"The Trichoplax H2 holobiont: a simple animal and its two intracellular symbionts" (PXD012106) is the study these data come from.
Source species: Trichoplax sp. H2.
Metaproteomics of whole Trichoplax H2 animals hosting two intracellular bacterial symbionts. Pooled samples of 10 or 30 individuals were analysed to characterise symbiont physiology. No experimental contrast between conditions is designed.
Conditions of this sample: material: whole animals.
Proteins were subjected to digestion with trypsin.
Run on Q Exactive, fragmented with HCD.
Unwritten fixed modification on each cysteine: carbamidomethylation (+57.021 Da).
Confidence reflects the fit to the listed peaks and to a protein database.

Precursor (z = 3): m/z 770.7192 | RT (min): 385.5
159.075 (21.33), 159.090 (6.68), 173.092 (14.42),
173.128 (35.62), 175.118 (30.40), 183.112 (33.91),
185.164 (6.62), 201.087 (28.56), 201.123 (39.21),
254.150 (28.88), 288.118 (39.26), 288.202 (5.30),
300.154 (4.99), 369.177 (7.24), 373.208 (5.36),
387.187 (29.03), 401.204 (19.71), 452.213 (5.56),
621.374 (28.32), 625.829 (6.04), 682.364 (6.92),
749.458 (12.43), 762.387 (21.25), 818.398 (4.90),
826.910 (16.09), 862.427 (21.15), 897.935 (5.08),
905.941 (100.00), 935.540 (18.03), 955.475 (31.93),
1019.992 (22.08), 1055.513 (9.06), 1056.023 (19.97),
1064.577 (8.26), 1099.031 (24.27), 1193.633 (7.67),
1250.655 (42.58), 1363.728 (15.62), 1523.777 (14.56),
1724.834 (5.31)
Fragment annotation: 175.12 y1 +R; 288.20 y2 +L; 621.37 y5 +GYI; 749.46 y6 +K; 935.54 y7 +W; 1064.58 y8 +E; 1193.63 y9 +E; 1250.66 y10 +G; 625.83 y10^2; 1363.73 y11 +L; 682.36 y11^2; 1523.78 y12 +C; 762.39 y12^2; 826.91 y13^2 +E; 862.43 y14^2 +A; 905.94 y15^2 +S; 955.48 y16^2 +V; 1019.99 y17^2 +E; 1055.51 y18^2 +A; 1099.03 y19^2 +S; 201.12 b2 +IS; 401.20 b4 +AE; 818.40 y13-NH3^2; 183.11 b2-H2O; 254.15 b3-H2O; 173.13 a2; 373.21 a4; 159.08 internal-SA; 173.09 internal-AE-CO; 201.09 internal-AE; 288.12 internal-SAE; 300.15 internal-AEV; 387.19 internal-SAEV; 159.09 imm. W; 1056.02 y18^2 M+1
Best match: ISAEVSAECLGEEWKGYILR
Confidence: near certain, 99%
Chemical formula: C102H160N26O33S
Theoretical neutral mass: 2309.1362 Da
Mass error: -0.2 ppm
Intensity explained: 96%
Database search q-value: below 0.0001
Precursor neutral mass: 2309.136 Da